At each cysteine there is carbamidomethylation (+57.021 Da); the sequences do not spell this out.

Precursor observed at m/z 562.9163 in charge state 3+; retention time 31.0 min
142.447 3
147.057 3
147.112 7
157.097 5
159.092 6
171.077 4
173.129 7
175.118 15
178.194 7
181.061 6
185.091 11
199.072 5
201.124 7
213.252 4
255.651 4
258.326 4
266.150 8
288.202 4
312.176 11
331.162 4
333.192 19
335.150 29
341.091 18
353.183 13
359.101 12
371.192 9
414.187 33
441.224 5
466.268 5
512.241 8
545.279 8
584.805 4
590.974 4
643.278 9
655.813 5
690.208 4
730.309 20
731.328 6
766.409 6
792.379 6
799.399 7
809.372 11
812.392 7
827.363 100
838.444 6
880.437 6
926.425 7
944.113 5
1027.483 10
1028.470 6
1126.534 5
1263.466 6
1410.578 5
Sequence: ESCPSVSIPSSDEHR [confident, 99%]
PTMs: only the fixed ones
Molecular formula: C67H107N21O28S
Theoretical neutral mass: 1685.7315 Da
Mass error: -2.6 ppm
Share of listed intensity explained: 51%
Source protein: Serine/threonine-protein kinase Sgk3 (SGK3, Q96BR1)
Location: 11-25
Organism: Homo sapiens
Order taken from the database: E1-C3, P4-S5, S7-I8, S11-D12
Explained peaks:
142.447 3 none
147.057 3 none
147.112 7 none
157.097 5 int. PS-CO
159.092 6 none
171.077 4 none
173.129 7 int. SI-CO
175.118 15 y1
178.194 7 none
181.061 6 none
185.091 11 int. PS
199.072 5 b2-H2O
201.124 7 int. SI
213.252 4 none
255.651 4 none
258.326 4 none
266.150 8 none
288.202 4 none
312.176 11 y2
331.162 4 none
333.192 19 none
335.150 29 none
341.091 18 none
353.183 13 none
359.101 12 b3-H2O
371.192 9 int. PSVS
414.187 33 y7^2
441.224 5 y3
466.268 5 none
512.241 8 none
545.279 8 none
584.805 4 none
590.974 4 none
643.278 9 y5
655.813 5 y12^2
690.208 4 none
730.309 20 y6
731.328 6 none
766.409 6 none
792.379 6 none
799.399 7 none
809.372 11 none
812.392 7 none
827.363 100 y7
838.444 6 none
880.437 6 none
926.425 7 none
944.113 5 none
1027.483 10 y9
1028.470 6 none
1126.534 5 y10
1263.466 6 none
1410.578 5 none

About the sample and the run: The sample under study is from Homo sapiens. The protease used was trypsin. The data come from Orbitrap Fusion Lumos.